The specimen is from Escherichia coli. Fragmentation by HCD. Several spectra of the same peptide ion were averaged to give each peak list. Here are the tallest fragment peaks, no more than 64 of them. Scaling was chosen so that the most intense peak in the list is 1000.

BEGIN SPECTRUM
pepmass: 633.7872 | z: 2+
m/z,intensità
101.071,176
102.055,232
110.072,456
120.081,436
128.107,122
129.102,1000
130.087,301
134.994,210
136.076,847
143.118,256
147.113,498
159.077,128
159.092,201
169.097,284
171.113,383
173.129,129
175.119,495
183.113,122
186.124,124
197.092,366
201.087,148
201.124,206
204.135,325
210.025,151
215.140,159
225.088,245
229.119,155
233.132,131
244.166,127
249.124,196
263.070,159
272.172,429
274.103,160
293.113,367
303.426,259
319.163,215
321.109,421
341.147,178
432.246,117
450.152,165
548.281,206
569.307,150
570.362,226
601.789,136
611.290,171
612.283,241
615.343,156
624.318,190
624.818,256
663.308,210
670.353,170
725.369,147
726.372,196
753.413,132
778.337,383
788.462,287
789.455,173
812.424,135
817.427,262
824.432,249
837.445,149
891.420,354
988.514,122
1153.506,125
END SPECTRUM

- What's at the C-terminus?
  Arginine (R)

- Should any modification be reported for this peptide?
  Yes, the peptide bears oxidation on M3.

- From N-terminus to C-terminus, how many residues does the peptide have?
  Residue count: 10.

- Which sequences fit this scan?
    IDM[Oxidation]LDDFEPR	confident

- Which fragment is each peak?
  175.119  y1
120.081  F immonium
272.172  y2
778.337  y6
891.420  y7
102.055  E immonium
663.308  y5
201.124  a2
548.281  y4
229.119  b2
601.789  precursor-64^2+

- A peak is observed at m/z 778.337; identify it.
  m/z 778.337 is labelled y6, which refers to the last 6 residues (DDFEPR), charge 1+.